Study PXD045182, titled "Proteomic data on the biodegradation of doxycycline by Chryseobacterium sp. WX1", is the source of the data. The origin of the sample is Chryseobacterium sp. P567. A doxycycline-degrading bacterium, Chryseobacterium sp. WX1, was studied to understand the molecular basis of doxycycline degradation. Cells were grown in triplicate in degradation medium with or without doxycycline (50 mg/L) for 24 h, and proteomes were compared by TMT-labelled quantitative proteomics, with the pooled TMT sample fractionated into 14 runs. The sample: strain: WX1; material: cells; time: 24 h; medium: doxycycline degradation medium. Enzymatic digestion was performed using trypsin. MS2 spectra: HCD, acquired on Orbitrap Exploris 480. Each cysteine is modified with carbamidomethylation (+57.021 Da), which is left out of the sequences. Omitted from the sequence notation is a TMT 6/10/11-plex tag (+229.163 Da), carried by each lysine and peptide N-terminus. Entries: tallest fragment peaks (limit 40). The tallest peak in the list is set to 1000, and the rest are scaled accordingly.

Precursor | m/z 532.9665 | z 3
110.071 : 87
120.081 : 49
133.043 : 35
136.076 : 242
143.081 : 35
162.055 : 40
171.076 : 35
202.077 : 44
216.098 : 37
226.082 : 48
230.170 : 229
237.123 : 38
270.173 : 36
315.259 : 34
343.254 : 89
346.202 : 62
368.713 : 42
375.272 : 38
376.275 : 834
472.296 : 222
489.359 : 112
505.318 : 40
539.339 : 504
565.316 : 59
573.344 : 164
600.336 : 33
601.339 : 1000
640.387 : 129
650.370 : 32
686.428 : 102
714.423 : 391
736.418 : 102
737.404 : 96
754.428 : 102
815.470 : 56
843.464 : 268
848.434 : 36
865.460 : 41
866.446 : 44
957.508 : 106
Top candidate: LEEIENTYK [near certain]
Modifications: only the fixed ones; Molecular formula: C66[13C]8H119N13[15N]2O23; Calculated monoisotopic mass: 1595.8812 Da; Precursor error: -2.2 ppm; Bonds covered: 8 of 8; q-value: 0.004; Measured neutral mass: 1595.878 Da; Order not fixed by the main ion series: none
Peaks accounted for: b(3) = 601.339 | y(1) = 376.275 | y(2) = 539.339 | b(4) = 714.423 | b(5) = 843.464 | Y immonium = 136.076 | tag ion = 230.170 | b(2) = 472.296 | a(3) = 573.344 | y(3) = 640.387 | b(6) = 957.508 | y(4) = 754.428 | y(4)-H2O = 736.418 | a(4) = 686.428 | y(4)-NH3 = 737.404 | b(1) = 343.254 | a(5) = 815.470 | y(5)-NH3 = 866.446 | y(4)-H2O(2+) = 368.713 | y(5)-H2O = 865.460 | int NT = 216.098 | y(2)(2+) = 270.173 | a(1) = 315.259